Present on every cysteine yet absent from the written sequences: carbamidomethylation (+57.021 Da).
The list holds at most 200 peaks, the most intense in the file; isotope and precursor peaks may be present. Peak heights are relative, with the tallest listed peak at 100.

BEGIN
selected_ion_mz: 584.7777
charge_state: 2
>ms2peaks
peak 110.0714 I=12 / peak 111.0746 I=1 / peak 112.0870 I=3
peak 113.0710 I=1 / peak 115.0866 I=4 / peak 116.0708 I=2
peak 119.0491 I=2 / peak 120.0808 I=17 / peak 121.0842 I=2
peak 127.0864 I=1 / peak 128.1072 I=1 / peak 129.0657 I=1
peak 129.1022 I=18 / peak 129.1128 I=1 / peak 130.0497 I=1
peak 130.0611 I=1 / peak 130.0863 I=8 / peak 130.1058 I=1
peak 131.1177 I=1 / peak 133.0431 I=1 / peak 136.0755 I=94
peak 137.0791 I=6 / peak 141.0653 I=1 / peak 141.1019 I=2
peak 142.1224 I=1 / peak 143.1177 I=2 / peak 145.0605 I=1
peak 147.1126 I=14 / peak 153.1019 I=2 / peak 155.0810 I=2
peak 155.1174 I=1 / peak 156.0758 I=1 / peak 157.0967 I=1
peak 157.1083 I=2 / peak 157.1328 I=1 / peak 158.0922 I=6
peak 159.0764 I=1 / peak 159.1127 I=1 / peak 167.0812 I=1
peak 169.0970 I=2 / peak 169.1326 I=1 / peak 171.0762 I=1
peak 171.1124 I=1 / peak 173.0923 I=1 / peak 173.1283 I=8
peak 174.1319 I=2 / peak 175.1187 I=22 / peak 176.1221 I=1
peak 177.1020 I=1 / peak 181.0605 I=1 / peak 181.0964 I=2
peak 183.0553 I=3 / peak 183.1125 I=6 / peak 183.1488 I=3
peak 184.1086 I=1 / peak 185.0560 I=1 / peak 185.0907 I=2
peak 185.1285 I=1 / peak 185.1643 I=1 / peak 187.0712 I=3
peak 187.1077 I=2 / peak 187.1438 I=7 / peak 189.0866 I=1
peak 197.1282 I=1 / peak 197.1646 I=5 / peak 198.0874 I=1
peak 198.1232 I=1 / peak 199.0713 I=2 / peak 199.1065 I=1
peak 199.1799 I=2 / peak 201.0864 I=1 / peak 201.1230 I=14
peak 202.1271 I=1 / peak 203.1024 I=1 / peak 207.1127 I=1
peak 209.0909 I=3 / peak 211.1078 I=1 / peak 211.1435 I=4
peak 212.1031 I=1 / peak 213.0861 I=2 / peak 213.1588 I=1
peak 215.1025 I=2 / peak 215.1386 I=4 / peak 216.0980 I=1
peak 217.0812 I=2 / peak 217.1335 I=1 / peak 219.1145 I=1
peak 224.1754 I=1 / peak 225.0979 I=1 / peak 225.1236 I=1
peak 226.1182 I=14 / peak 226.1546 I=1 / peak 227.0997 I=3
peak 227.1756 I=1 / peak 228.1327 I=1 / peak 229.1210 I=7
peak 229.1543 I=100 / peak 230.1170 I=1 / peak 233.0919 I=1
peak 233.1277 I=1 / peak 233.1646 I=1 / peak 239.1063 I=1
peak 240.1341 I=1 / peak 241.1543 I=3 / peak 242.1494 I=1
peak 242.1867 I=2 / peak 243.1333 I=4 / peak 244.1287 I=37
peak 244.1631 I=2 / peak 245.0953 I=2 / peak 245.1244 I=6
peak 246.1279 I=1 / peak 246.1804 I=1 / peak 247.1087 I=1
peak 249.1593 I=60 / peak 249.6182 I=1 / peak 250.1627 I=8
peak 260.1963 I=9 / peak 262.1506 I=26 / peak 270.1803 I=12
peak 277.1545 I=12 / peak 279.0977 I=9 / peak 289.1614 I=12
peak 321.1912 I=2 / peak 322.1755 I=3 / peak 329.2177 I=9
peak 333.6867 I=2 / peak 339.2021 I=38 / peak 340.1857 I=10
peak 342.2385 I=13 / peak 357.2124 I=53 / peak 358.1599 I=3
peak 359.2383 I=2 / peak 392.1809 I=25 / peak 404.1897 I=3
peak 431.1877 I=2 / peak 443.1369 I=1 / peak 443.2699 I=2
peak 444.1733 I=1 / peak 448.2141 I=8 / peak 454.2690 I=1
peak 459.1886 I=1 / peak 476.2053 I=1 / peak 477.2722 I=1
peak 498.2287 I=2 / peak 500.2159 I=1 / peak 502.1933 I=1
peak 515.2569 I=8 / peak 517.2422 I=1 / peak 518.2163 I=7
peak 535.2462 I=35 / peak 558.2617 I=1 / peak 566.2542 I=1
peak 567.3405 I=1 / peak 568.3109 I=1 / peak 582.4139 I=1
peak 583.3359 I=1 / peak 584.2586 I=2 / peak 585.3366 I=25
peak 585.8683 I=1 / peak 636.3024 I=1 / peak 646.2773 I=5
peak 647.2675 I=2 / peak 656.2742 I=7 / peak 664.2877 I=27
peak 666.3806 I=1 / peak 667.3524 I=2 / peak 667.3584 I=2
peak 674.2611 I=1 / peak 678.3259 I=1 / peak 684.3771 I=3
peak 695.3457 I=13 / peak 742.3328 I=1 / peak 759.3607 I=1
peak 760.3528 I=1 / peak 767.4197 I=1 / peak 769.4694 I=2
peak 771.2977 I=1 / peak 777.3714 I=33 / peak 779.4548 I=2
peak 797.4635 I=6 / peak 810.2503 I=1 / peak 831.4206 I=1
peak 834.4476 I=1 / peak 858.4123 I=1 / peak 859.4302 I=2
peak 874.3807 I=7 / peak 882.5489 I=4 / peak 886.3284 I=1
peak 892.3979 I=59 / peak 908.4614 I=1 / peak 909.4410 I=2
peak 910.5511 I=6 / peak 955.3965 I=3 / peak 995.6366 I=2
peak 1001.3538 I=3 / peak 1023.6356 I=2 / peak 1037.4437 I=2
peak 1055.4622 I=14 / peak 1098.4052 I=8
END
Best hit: LYDLESGESR
Confidence: confident
Modifications: none
Molecular formula: C49H77N13O20
Share of listed intensity explained: 43%
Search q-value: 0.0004
Observed mass: 1167.541 Da
Interpreted peaks: y1+ at 175.1187, y2+ at 262.1506, y4+ at 448.2141, y5+ at 535.2462, y6+ at 664.2877, y7+ at 777.3714, y8+ at 892.3979, y9+ at 1055.4622, b2+ at 277.1545, b3+ at 392.1809, y1-H2O+ at 157.1083, y1-NH3+ at 158.0922, y2-NH3+ at 245.1244, y4-NH3+ at 431.1877, y5-NH3+ at 518.2163, y6-H2O+ at 646.2773, y6-NH3+ at 647.2675, y7-H2O+ at 759.3607, y8-H2O+ at 874.3807, y9-H2O+ at 1037.4437, b7-H2O+ at 760.3528, a2+ at 249.1593, SG internal at 145.0605, GE-CO internal at 159.0764, GE internal at 187.0712, ES-CO internal at 189.0866, ES-H2O internal at 199.0713, LE-CO internal at 215.1386, ES internal at 217.0812, LE-H2O internal at 225.1236, LE internal at 243.1333, YD internal at 279.0977, DLE internal at 358.1599, imm R-NH3 at 112.0870, imm R at 129.1128, imm Y at 136.0755, imm Y 13C at 137.0791, y1+ 13C at 176.1221, y2-NH3+ 13C at 246.1279, a2+ 13C at 250.1627

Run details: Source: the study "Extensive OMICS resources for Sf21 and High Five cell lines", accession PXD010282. Species in the dataset: Spodoptera frugiperda and Trichoplusia ni. Experimental condition: strain: Sf21; material: cells; extract: tryptic peptides, high pH reversed-phase prefractionated; method: MaxQuant Andromeda peak list, HCD FTMS. Protease used: trypsin. These are deconvoluted peaks, so an ion of higher charge, the precursor included, can appear at its 1+ m/z.